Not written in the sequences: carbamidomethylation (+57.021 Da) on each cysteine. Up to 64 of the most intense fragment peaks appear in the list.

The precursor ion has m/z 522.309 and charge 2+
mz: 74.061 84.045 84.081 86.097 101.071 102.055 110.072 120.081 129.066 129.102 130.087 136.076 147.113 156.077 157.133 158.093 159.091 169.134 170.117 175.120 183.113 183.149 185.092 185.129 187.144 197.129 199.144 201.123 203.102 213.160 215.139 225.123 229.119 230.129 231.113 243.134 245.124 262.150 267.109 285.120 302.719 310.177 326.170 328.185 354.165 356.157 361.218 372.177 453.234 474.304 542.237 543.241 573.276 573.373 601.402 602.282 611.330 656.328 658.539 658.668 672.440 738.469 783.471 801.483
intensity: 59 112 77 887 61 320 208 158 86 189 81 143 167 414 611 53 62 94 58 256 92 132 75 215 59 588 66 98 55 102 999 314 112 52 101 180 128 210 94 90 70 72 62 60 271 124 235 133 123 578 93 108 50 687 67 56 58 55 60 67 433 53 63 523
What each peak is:
* 175.12 = y1
* 262.15 = y2
* 361.22 = y3
* 474.30 = y4
* 573.37 = y5
* 672.44 = y6
* 801.48 = y7
* 243.13 = b2
* 372.18 = b3
* 158.09 = y1-NH3
* 245.12 = y2-NH3
* 783.47 = y7-H2O
* 225.12 = b2-H2O
* 354.17 = b3-H2O
* 453.23 = b4-H2O
* 102.06 = a1
* 215.14 = a2
* 199.14 = int VV
* 201.12 = int EV-CO
* 213.16 = int VL
* 229.12 = int EV
* 310.18 = int EVV-H2O
* 328.19 = int EVV
* 84.05 = immonium E-H2O
* 86.10 = immonium L/I
Suggested sequence: EIEVVLVSR
Chance of being right: 99%
Modified residues: none
Theoretical neutral mass: 1042.6023 Da
Intensity explained: 59%
Bonds covered: 7 of 8
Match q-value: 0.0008
Protein: Thioredoxin domain-containing protein (C35B1.5, O45060)
Taxon: Caenorhabditis elegans
Order not fixed by the main ion series: E1-I2

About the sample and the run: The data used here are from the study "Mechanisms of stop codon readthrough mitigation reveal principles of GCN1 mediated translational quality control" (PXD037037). The study's record names Caenorhabditis elegans and Homo sapiens. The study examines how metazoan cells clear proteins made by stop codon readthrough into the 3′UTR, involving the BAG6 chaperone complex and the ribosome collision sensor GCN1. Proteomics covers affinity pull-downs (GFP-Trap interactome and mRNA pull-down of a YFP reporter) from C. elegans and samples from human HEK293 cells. The digest was prepared with trypsin. The spectra come from Q Exactive HF, and fragmentation was by HCD.